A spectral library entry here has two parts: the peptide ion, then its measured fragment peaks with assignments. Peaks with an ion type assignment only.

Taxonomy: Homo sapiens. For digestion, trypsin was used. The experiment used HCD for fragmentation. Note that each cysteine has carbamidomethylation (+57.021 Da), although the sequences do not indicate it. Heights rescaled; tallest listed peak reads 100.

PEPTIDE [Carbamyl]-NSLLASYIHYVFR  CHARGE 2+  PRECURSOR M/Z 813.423
120.081, 42 <immonium F>; 136.075, 41 <immonium Y>; 158.056, 17 <b1>; 173.128, 17 <SL-CO internal>
175.118, 27 <y1>; 199.180, 8 <LL-CO internal>; 201.123, 8 <SL internal>; 227.076, 42 <b2-H2O>
227.175, 6 <LL internal>; 245.087, 50 <b2>; 322.186, 10 <y2>; 330.177, 8 <a3>
340.161, 54 <b3-H2O>; 358.171, 66 <b3>; 471.254, 31 <b4>; 542.290, 5 <b5>
578.295, 9 <y9²⁺>; 584.318, 29 <y4>; 721.377, 35 <y5>; 834.460, 23 <y6>
997.523, 28 <y7>; 1067.526, 7 <y8-NH3>; 1084.553, 71 <y8>; 1155.589, 100 <y9>
1268.677, 55 <y10>
Chance of being right: 0.99

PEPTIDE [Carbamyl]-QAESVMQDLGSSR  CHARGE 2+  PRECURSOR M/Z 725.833
101.071, 21 <immonium Q>; 104.053, 8 <immonium M>; 143.118, 28 <LG-CO internal>; 144.077, 30 <a1>
171.113, 9 <LG internal>; 172.072, 100 <b1>; 175.119, 25 <y1>; 226.083, 17 <b2-NH3>
243.109, 62 <b2>; 262.151, 12 <y2>; 349.183, 11 <y3>; 355.125, 15 <b3-NH3>
372.152, 26 <b3>; 406.205, 32 <y4>; 441.174, 36 <b4-H2O>; 459.183, 10 <b4>
519.289, 19 <y5>; 540.241, 28 <b5-H2O>; 634.316, 28 <y6>; 762.374, 44 <y7>
893.415, 92 <y8>; 992.485, 32 <y9>; 1079.517, 57 <y10>; 1208.562, 20 <y11>
1279.591, 53 <y12>
Chance of being right: 0.99

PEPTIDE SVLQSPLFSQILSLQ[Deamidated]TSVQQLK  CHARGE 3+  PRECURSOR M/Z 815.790
120.081, 70 <immonium F>; 129.102, 21 <y1-H2O>; 130.086, 11 <y1-NH3>; 147.113, 17 <y1>
159.112, 23 <a2>; 173.128, 22 <LS-CO internal>; 183.148, 10 <PL-CO internal>; 187.107, 48 <b2>
201.122, 13 <LS internal>; 211.142, 11 <PL internal>; 216.096, 13 <QS internal>; 242.149, 45 <LQ internal>
260.195, 13 <y2>; 300.191, 17 <b3>; 329.182, 21 <LQS internal>; 388.253, 15 <y3>
497.271, 16 <b5-H2O>; 499.286, 13 <y4-NH3>; 516.309, 13 <y4>; 573.300, 21 <PLFSQ internal>
615.381, 18 <y5>; 702.414, 54 <y6>; 803.463, 81 <y7>; 872.481, 15 <b8>
932.506, 82 <y8>; 1045.601, 17 <y9>; 1087.561, 44 <b10>; 1121.608, 15 <y20-NH3²⁺>
1132.612, 100 <y10>; 1245.705, 47 <y11>
Chance of being right: 0.99

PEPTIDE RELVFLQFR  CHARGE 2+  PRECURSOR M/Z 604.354
112.088, 12 <immonium R-NH3>; 120.082, 47 <immonium F>; 157.109, 18 <y1-H2O>; 158.093, 26 <y1-NH3>
175.120, 61 <y1>; 233.166, 9 <FL-CO internal>; 242.153, 7 <LQ internal>; 261.161, 6 <FL internal>
269.126, 19 <b2-NH3>; 286.152, 11 <b2>; 305.163, 24 <y2-NH3>; 322.188, 9 <y2>
389.221, 7 <FLQ internal>; 399.239, 7 <b3>; 470.311, 9 <a4>; 481.281, 11 <b4-NH3>
498.307, 22 <b4>; 563.334, 9 <y4>; 595.842, 100 <parent-NH3²⁺>; 617.380, 11 <a5>
628.348, 18 <b5-NH3>; 645.375, 48 <b5>; 710.401, 27 <y5>; 730.464, 21 <a6>
741.434, 12 <b6-NH3>; 758.460, 32 <b6>; 809.471, 22 <y6>; 858.527, 11 <a7>
869.496, 13 <b7-NH3>; 886.520, 41 <b7>; 922.556, 44 <y7>; 1005.592, 26 <a8>
1033.591, 20 <b8>; 1051.598, 43 <y8>
Chance of being right: 0.99